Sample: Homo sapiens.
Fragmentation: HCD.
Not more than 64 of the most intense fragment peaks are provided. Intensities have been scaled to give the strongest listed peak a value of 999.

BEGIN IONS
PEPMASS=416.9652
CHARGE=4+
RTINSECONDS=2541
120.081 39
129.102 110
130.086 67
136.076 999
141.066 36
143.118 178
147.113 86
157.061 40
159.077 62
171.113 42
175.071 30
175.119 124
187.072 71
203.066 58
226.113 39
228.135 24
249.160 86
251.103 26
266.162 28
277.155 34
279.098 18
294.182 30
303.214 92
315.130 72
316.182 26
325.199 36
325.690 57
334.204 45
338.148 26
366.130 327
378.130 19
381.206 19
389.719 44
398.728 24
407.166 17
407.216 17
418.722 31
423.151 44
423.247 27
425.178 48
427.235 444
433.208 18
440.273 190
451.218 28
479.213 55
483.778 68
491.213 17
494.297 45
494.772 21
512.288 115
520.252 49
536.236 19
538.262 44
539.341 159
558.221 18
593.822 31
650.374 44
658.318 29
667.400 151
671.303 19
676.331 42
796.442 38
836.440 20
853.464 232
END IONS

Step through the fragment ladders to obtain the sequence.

For precursor m/z 416.9652 and charge 4+: neutral mass 1663.832 Da.

y ladder as read from the C-terminus, with water plus a proton (19.018) as the base:
y1 175.119: +156.101 = R
y2 303.214: +128.095 = K
y3 440.273: +137.059 = H
y4 539.341: +99.068 = V
y5 667.400: +128.059 = Q
y6 796.442: +129.042 = E
y7 853.464: +57.022 = G
From the final y ion to the full peptide (MH+): 811.37 = a stretch that the mass alone does not identify

b ladder, starting at 1.007 for a proton, read from the N-terminus:
b2 203.066: +202.059 = perhaps A + M, or D + S (order unknown)
b3 366.130: +163.064 = Y
b4 479.213: +113.083 = L/I

b 479.213 plus y 853.464 differs from the neutral mass plus two protons by 333.17 = a stretch that the mass alone does not identify

These steps get as far as [202.059 Da]YL[333.17 Da]GEQVHKR, leaving the gaps open. Each L may be isoleucine.

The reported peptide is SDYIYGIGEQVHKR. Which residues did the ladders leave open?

The gap of 202.059 is SD, calculated 202.059.
The gap of 333.17 is YGI, calculated 333.169.
Total: 1663.832 Da calculated, 1663.832 Da from the precursor.

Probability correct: 99%
Fragment assignments: y1 at 175.119, y2 at 303.214, y3 at 440.273, y4 at 539.341, y5 at 667.400, y5²⁺ at 334.204, y6 at 796.442, y6²⁺ at 398.728, y7 at 853.464, y7²⁺ at 427.235, y8²⁺ at 483.778, y9²⁺ at 512.288, y10²⁺ at 593.822, b2 at 203.066, b3 at 366.130, b4 at 479.213, y3-NH3 at 423.247, y5-NH3²⁺ at 325.690, y6-H2O²⁺ at 389.719, y7-NH3 at 836.440, y7-NH3²⁺ at 418.722, a2 at 175.071, a4 at 451.218, int. GI-CO at 143.118, int. GE-CO at 159.077, int. GI at 171.113, int. GE at 187.072, int. QV at 228.135, int. YI-CO at 249.160, int. DY-CO at 251.103, int. HK at 266.162, int. YI at 277.155, int. DY at 279.098, int. GEQ at 315.130, imm(Y) at 136.076